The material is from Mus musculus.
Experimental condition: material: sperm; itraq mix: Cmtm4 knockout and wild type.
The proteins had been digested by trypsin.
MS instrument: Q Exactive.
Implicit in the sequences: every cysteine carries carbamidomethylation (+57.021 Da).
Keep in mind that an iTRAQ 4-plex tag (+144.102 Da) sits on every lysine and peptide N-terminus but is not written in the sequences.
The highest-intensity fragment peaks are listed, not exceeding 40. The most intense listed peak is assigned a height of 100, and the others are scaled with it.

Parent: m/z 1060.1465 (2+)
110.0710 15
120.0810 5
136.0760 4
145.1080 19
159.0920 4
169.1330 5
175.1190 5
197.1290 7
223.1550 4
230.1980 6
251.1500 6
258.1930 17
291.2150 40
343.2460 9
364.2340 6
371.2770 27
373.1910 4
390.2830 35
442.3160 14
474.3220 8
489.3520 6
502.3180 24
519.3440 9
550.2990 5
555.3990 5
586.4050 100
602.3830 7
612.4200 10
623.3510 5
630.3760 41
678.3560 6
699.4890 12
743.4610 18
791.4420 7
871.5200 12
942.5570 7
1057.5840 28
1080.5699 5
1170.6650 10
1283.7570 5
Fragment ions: 586.4050 [y_4], 630.3760 [b_4], 291.2150 [y_1], 390.2830 [y_2], 1057.5840 [b_8], 371.2770 [b_2], 502.3180 [b_3], 145.1080 [intact tag], 743.4610 [b_5], 258.1930 [b_1], 110.0710 [H immonium], 699.4890 [y_5], 871.5200 [b_6], 1170.6650 [b_9], 474.3220 [a_3], 942.5570 [b_7], 197.1290 [PV internal], 602.3830 [a_4], 489.3520 [y_3], 364.2340 [ILH internal], 230.1980 [a_1], 251.1500 [LH internal], 1283.7570 [b_10], 169.1330 [PV-CO internal], 223.1550 [LH-CO internal], 373.1910 [LMQ internal]
Plausible peptides:
1. ILMQLQADILHIPVVK: 99%
PTMs: only the fixed ones
Chemical formula: C93[13C]6H171N23[15N]2O23S
Calculated mass: 2118.2842 Da
Cleavages seen: 15 of 15
Protein: Glycerol kinase 2 (Gk2, Q9WU65)
Precursor neutral mass: 2118.278 Da
Stretches of unproven order: none